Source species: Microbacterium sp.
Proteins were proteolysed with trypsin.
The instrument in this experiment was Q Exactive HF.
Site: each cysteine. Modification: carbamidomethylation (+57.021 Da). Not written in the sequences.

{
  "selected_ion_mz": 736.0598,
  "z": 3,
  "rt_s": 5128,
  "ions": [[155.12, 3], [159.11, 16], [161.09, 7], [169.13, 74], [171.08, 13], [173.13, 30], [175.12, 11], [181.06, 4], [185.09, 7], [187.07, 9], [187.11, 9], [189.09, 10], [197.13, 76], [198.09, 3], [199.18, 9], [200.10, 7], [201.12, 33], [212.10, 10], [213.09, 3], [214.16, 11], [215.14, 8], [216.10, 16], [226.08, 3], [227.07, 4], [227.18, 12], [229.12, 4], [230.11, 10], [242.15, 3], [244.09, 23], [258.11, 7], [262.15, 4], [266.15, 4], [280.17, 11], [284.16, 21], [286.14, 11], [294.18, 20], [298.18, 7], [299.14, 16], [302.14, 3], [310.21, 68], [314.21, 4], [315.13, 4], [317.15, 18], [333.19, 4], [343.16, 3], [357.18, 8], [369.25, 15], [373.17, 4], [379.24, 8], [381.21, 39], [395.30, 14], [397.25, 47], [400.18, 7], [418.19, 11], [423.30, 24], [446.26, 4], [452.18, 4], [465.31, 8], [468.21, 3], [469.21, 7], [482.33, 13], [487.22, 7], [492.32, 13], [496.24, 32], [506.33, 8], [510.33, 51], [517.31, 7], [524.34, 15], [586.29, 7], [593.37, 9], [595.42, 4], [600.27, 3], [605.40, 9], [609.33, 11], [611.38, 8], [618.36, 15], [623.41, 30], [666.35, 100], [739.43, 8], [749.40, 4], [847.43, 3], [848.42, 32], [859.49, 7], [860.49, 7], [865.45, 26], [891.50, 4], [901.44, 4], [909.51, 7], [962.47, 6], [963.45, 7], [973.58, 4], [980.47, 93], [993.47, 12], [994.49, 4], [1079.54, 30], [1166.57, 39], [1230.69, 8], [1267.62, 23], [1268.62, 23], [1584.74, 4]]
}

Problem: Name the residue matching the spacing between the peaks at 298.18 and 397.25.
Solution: Delta = 99.07; match: valine (V) (residue mass 99.07).

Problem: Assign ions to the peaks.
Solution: 294.18: y2 | 381.21: y3 | 496.24: y4 | 609.33: y5 | 666.35: y6 | 865.45: y8 | 980.47: y9 | 1079.54: y10 | 1166.57: y11 | 1267.62: y12 | 201.12: b2 | 298.18: b3 | 397.25: b4 | 510.33: b5 | 623.41: b6 | 847.43: y8-H2O | 848.42: y8-NH3 | 962.47: y9-H2O | 963.45: y9-NH3 | 280.17: b3-H2O | 379.24: b4-H2O | 492.32: b5-H2O | 605.40: b6-H2O | 173.13: a2 | 369.25: a4 | 482.33: a5 | 595.42: a6 | 159.11: internal-SV-CO | 161.09: internal-TS-CO | 169.13: internal-PV-CO | 171.08: internal-TS-H2O | 185.09: internal-SP | 187.11: internal-SV | 189.09: internal-TS | 197.13: internal-PV | 198.09: internal-SQ-H2O | 199.18: internal-LI-CO | 200.10: internal-QA | 212.10: internal-QT-H2O | 215.14: internal-IT | 216.10: internal-SQ | 227.18: internal-LI | 229.12: internal-LD | 230.11: internal-QT | 242.15: internal-AGL | 244.09: internal-DQ | 266.15: internal-SPV-H2O | 284.16: internal-SPV | 286.14: internal-GLD | 299.14: internal-TSQ-H2O | 302.14: internal-SVD | 310.21: internal-PVL | 315.13: internal-DQA | 317.15: internal-TSQ | 343.16: internal-VDQ | 357.18: internal-AGLD | 373.17: internal-GLDS | 418.19: internal-TSQT | 423.30: internal-PVLI | 524.34: internal-PVLIT | 611.38: internal-PVLITS | 1268.62: y12 M+1

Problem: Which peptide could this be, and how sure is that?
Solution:
1) LSPVLITSQTSVDQAGLDSFK (prob. 99%)